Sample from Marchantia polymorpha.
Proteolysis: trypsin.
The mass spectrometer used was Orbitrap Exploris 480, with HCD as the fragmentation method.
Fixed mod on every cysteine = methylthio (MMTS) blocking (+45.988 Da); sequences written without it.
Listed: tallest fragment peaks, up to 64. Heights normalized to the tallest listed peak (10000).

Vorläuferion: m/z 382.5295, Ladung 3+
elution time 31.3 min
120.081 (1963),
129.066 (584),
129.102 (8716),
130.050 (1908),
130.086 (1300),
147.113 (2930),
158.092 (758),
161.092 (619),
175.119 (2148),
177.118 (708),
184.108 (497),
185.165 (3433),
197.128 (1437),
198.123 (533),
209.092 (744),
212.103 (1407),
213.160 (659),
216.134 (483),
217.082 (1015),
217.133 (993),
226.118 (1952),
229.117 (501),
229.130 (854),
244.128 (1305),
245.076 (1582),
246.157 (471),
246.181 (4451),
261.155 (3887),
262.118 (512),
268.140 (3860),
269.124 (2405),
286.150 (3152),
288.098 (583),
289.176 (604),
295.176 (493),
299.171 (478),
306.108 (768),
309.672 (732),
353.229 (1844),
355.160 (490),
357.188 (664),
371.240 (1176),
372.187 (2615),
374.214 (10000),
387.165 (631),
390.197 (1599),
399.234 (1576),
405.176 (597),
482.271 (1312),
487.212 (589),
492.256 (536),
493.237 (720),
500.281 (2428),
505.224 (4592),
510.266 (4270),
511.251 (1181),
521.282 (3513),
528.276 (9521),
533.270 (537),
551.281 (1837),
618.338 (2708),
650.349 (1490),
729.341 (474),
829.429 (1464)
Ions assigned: 147.113 = y1 +K, 261.155 = y2 +N, 390.197 = y3 +E, 505.224 = y4 +D, 286.150 = b2 +ER, 399.234 = b3 +I, 528.276 = b4 +E, 129.102 = y1-H2O, 130.086 = y1-NH3, 244.128 = y2-NH3, 372.187 = y3-H2O, 487.212 = y4-H2O, 729.341 = y6-H2O, 268.140 = b2-H2O, 269.124 = b2-NH3, 510.266 = b4-H2O, 511.251 = b4-NH3, 371.240 = a3, 500.281 = a4
First choice: ERIELDENK
Estimated confidence: 99%
Modified residues: none
Elemental formula: C47H80N14O19
Calculated monoisotopic mass: 1144.5724 Da
Share of listed intensity explained: 48%
Cleavages seen: 7 of 8
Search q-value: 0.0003
Protein match: U3 small nucleolar ribonucleoprotein protein MPP10 (MARPO_0077s0037, A0A2R6WLH2)
Residues: 414-422